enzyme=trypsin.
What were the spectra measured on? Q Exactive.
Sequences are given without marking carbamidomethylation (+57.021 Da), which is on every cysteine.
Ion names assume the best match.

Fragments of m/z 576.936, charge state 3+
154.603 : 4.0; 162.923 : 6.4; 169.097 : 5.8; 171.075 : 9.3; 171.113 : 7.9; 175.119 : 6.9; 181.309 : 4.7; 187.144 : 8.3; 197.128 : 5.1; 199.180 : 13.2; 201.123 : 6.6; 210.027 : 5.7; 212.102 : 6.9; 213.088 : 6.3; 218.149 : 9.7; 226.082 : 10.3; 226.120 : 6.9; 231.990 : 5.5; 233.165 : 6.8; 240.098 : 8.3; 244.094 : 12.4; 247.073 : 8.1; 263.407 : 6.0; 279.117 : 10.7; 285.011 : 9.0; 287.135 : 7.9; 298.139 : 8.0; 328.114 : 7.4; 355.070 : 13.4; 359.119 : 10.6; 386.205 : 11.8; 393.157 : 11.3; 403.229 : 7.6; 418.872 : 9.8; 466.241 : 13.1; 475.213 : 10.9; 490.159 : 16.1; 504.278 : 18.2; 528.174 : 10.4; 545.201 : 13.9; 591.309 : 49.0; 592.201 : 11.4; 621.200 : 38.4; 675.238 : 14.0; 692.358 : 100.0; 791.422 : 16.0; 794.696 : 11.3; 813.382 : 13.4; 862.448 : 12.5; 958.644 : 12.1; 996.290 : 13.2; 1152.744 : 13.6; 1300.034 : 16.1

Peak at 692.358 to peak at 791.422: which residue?
The observed gap, 99.064, agrees with the residue mass of valine (V), 99.068.

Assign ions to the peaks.
692.358: y7; 591.309: y6; 621.200: b5; 504.278: y5; 490.159: b4; 791.422: y8; 862.448: y9; 244.094: internal EN; 386.205: y4-NH3; 393.157: internal NMF; 279.117: internal MF; 359.119: internal DEN; 226.082: internal EN-H2O; 218.149: y2; 247.073: b2; 287.135: internal TNA; 171.113: internal VA; 403.229: y4; 201.123: y2-NH3

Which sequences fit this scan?
MDENMFVAVTSTNAAK
Confidence: 99%
Could also be: none close

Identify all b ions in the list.
b2, b4 and b5.

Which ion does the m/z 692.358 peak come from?
The peak at m/z 692.358 is y7: the last 7 residues (TSTNAAK), charge 1+.

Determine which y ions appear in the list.
y2, y4, y5, y6, y7, y8 and y9.